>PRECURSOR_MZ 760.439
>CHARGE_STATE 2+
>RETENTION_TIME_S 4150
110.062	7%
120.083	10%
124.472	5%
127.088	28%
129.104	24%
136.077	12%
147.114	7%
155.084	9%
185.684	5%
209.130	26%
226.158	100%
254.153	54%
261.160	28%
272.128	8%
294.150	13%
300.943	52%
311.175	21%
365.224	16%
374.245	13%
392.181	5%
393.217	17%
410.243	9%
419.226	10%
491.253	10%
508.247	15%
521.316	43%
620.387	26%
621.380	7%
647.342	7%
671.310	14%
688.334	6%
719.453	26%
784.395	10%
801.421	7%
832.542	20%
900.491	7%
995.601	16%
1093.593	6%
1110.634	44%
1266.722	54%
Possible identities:
  [Delta:H(2)C(2)]-QVGVDYLVVFLNK (confidence 70%)
Neutral mass: 1518.863 Da
Peak identities: 120.083 is F immonium, 127.088 is a1, 129.104 is y1-18, 136.077 is Y immonium, 147.114 is y1, 155.084 is b1, 226.158 is a2, 254.153 is b2, 261.160 is y2, 272.128 is int GVD, 294.150 is b3-17, 311.175 is b3, 374.245 is y3, 393.217 is b4-17, 410.243 is b4, 491.253 is int VDYL, 508.247 is b5-17, 521.316 is y4, 620.387 is y5, 671.310 is b6-17, 688.334 is b6, 719.453 is y6, 784.395 is b7-17, 801.421 is b7, 832.542 is y7, 900.491 is b8, 995.601 is y8, 1093.593 is y9-17, 1110.634 is y9, 1266.722 is y11

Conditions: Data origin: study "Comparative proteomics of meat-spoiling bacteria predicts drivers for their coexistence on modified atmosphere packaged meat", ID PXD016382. Sample conditions: material: bacterial cells; medium: meat simulation medium; time: exponential growth phase. Protease used: trypsin. Which instrument and fragmentation? Q Exactive HF-X and HCD.